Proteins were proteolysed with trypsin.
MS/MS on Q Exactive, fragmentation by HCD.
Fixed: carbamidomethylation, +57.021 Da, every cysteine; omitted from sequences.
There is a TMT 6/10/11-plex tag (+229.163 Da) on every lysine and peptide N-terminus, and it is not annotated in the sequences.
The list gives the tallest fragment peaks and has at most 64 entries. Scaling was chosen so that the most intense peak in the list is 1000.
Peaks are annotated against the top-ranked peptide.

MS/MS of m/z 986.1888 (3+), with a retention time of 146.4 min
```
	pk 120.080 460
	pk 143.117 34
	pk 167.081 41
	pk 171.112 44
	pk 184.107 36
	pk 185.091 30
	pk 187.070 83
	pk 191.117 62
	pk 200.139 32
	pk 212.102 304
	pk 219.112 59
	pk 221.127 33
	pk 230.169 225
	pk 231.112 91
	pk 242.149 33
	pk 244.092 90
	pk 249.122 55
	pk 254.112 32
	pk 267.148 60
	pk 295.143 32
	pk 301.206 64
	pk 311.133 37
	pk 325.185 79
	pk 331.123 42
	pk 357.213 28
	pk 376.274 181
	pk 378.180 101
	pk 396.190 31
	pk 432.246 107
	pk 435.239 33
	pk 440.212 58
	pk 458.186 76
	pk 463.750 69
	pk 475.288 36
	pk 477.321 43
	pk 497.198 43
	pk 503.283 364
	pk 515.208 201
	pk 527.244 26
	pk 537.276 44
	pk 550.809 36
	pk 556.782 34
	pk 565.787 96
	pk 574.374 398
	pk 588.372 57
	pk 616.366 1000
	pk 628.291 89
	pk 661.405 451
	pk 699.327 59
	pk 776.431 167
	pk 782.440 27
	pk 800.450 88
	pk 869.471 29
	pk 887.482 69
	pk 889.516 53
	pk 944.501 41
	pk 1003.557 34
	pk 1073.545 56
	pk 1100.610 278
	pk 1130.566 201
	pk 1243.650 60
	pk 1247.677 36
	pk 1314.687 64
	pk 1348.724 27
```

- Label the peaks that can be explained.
  376.274: y1, 477.321: y2, 574.374: y3, 661.405: y4, 776.431: y5, 889.516: y6, 1003.557: y7, 1100.610: y8, 550.809: y8^2+, 1247.677: y9, 1348.724: y10, 301.206: b1, 432.246: b2, 503.283: b3, 616.366: b4, 800.450: b6, 887.482: b7, 944.501: b8, 1073.545: b9, 1130.566: b10, 1243.650: b11, 1314.687: b12, 782.440: b6-18, 869.471: b7-18, 475.288: a3, 588.372: a4, 143.117: int. GL-28, 167.081: int. PS-18, 171.112: int. GL, 184.107: int. PN-28, 185.091: int. PS, 187.070: int. GE, 191.117: int. AF-28, 212.102: int. PN, 219.112: int. AF, 221.127: int. FT-28, 231.112: int. FT-18, 242.149: int. GLA, 244.092: int. GEG, 249.122: int. FT, 267.148: int. FF-28, 295.143: int. FF, 325.185: int. PNI, 331.123: int. SGEG, 378.180: int. FFT-18, 396.190: int. FFT, 440.212: int. PNID, 458.186: int. PSSGE, 515.208: int. PSSGEG, 527.244: int. PNIDS, 120.080: imm F, 230.169: whole tag

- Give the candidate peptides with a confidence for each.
  AMALPSSGEGLAFFTFPNIDSPTK (near certain)

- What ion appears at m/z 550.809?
  The identity of the m/z 550.809 peak is y8^2+: the last 8 residues (PNIDSPTK), charge 2+.

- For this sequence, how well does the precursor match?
  Error -0.4 ppm vs. calculated m/z 986.1892.